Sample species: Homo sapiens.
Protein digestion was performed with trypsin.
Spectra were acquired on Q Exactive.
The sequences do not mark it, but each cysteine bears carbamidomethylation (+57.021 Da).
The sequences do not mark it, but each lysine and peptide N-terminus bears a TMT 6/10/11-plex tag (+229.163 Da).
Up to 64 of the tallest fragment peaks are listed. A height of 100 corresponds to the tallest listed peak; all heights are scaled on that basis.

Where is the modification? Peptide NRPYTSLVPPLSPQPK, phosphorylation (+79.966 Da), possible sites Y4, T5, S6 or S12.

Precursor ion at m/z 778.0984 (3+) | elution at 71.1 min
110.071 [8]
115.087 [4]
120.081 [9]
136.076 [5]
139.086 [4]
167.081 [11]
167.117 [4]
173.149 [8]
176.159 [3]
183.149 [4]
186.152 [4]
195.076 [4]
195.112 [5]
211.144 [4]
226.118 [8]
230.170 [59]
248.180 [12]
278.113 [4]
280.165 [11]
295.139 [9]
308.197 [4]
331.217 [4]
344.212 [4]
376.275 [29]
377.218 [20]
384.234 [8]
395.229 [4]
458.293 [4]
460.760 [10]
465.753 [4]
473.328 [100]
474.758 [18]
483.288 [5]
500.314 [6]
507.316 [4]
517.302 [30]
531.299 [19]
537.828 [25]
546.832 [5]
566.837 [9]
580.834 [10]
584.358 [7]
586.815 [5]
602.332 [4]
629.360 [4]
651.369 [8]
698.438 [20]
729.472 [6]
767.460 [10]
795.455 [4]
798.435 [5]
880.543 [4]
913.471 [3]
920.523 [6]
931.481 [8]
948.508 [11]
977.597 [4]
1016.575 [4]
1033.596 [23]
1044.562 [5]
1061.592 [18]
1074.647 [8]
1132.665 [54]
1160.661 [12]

ion(s): b6^2 at 474.758, b7^2 at 531.299 and b7 at 1061.592 | fits: S12 | does not fit: S6. Localization to S12 is in line with b6^2 at 474.758, b7^2 at 531.299 and b7 at 1061.592; localization to T5 is not. Judged by b6^2 at 474.758, b7^2 at 531.299 and b7 at 1061.592, the fit is to S12 and not to Y4. Localized to S12: NRPYTSLVPPLS(+79.97)PQPK.

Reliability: 0.99
Interpreted peaks:
- Y immonium, 136.076
- int PP-CO, 167.117
- int PL-CO, 183.149
- int PP, 195.112
- int PL, 211.144
- int PQ, 226.118
- tag ion, 230.170
- int PPL, 308.197
- b1, 344.212
- y1, 376.275
- y5-H3PO4^2, 384.234
- b6-H2O^2, 465.753
- y2, 473.328
- b6^2, 474.758
- b2-NH3, 483.288
- b2, 500.314
- b7^2, 531.299
- y8-H3PO4^2, 537.828
- b8^2, 580.834
- y3-NH3, 584.358
- y8^2, 586.815
- b9^2, 629.360
- y4, 698.438
- y5-H3PO4, 767.460
- y6-H3PO4, 880.543
- b6-NH3, 931.481
- b6, 948.508
- y7-H3PO4, 977.597
- a7, 1033.596
- b7-NH3, 1044.562
- b7, 1061.592
- y8-H3PO4, 1074.647
- a8, 1132.665
- b8, 1160.661